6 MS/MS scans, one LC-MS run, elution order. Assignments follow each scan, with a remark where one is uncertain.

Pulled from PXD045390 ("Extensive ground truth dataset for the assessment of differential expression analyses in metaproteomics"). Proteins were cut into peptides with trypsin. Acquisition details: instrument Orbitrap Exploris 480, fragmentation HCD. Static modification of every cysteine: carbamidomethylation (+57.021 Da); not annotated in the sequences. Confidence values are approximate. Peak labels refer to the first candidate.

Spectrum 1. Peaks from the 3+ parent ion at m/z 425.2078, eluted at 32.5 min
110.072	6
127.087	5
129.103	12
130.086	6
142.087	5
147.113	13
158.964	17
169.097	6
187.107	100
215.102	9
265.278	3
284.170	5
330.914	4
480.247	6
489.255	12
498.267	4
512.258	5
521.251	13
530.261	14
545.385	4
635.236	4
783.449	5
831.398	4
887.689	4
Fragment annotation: 147.113 is y1 +K, 284.170 is y2 +H, 783.449 is y6, 530.261 is y8²⁺ +EM(+15.99), 215.102 is b2 +DV, 129.103 is y1-H2O, 130.086 is y1-NH3, 521.251 is y8-H2O²⁺, 187.107 is a2, 110.072 is imm H
Assignment: DVEM(+15.99)EKEIHK
ID confidence: 75%
Next best: none
Observed mass: 1272.602 Da

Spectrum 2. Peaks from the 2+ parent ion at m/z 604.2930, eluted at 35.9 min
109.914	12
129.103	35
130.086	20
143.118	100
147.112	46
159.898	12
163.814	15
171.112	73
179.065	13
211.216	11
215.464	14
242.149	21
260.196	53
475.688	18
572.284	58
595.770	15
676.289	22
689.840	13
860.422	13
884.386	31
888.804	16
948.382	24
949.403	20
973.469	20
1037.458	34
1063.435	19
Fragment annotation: nothing assigned
Assignment: no peptide assigned
Observed mass: 1206.571 Da

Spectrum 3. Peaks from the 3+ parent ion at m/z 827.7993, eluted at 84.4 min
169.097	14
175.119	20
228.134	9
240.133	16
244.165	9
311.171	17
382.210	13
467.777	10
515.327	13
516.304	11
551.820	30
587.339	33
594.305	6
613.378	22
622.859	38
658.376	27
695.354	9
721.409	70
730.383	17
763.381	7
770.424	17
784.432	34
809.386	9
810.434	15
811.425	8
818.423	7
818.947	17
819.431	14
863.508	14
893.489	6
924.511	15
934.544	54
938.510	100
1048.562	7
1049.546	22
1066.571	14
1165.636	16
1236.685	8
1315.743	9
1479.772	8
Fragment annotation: nothing assigned
Assignment: none found
Observed mass: 2480.376 Da

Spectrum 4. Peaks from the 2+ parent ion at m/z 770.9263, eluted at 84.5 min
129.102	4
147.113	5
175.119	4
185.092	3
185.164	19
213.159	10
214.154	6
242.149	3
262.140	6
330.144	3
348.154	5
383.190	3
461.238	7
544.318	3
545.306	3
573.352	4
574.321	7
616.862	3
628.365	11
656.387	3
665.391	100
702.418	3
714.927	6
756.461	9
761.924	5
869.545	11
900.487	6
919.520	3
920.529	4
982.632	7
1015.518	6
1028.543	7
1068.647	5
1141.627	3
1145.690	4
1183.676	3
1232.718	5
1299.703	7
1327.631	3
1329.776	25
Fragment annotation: 175.119 is y1 +R, 545.306 is y5, 900.487 is y8 +QQV, 1028.543 is y9 +Q, 1141.627 is y10 +L, 1299.703 is y12 +SA, 242.149 is b2 +QI, 383.190 is b4-NH3, 214.154 is a2, 761.924 is parent-H2O²⁺
Assignment: QISALQQQVLDAAR
ID confidence: 55%
Next best: QIGTLQQQVLDAAR - 30%
Observed mass: 1539.838 Da
Likely also present: IVPSYLLKPVAVDK/2 at m/z 771.47, with 147.113 is y1, 213.159 is b2, 262.140 is y2, 628.365 is y6, 756.461 is y7, 869.545 is y8, 982.632 is y9, 1145.690 is y10, 1232.718 is y11, 1329.776 is y12

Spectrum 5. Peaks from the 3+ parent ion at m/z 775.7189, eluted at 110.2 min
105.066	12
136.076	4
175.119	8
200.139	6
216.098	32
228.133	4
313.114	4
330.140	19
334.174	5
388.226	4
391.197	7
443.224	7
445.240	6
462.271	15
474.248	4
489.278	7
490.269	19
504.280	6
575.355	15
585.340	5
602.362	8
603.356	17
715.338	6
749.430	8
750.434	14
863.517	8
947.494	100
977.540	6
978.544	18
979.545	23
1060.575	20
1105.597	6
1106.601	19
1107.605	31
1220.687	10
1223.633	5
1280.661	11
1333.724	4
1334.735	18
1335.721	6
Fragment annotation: nothing assigned
Assignment: not identified
Observed mass: 2324.135 Da
Some peaks fit a peptide that may have been co-isolated: SQNLQDLFLNTVR/2 at m/z 774.41, with 175.119 is y1, 216.098 is b2, 330.140 is b3, 443.224 is b4, 489.278 is y4, 602.362 is y5, 749.430 is y6, 977.540 is y8, 1105.597 is y9

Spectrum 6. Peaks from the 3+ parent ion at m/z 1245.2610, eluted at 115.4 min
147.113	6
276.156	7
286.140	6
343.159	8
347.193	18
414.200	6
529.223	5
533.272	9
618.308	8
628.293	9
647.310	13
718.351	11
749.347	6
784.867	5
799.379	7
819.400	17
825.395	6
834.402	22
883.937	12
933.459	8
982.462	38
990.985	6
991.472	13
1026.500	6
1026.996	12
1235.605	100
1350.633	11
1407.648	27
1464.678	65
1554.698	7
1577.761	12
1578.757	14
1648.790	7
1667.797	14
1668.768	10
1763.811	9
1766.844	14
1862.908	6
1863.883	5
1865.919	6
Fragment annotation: nothing assigned
Assignment: none found
Observed mass: 3732.761 Da